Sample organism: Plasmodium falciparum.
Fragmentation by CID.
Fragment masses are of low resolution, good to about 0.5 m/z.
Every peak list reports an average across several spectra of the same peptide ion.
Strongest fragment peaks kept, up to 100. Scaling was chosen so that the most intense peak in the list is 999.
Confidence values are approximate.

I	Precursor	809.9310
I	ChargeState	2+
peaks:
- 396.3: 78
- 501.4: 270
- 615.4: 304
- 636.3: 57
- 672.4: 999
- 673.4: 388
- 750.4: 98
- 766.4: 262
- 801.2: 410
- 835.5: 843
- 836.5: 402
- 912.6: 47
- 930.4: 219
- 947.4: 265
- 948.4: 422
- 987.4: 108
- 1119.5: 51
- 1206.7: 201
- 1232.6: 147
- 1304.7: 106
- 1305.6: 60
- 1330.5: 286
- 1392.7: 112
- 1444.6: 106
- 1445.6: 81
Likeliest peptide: NLSVQEIYGNLVNR
How sure: 99%
Runners-up: nothing close
Modifications: none; Monoisotopic mass: 1617.8475 Da; From protein: Aspartyl aminopeptidase (M18AAP, Q8I2J3); Position in protein: 414-427; Protein's organism: Plasmodium falciparum; Order taken from the database: N1-S3, V4-E6, L11-V12
Fragment ions:
396.3 b4-H2O
501.4 y4
615.4 y5
672.4 y6
673.4 y6 13C
766.4 b7-H2O
801.2 prec-H2O 2+
835.5 y7
836.5 y7 13C
930.4 b8-NH3
947.4 b8
948.4 y8
987.4 b9-NH3
1304.7 y11
1305.6 y11 13C
1330.5 b12
1444.6 b13
1445.6 b13 13C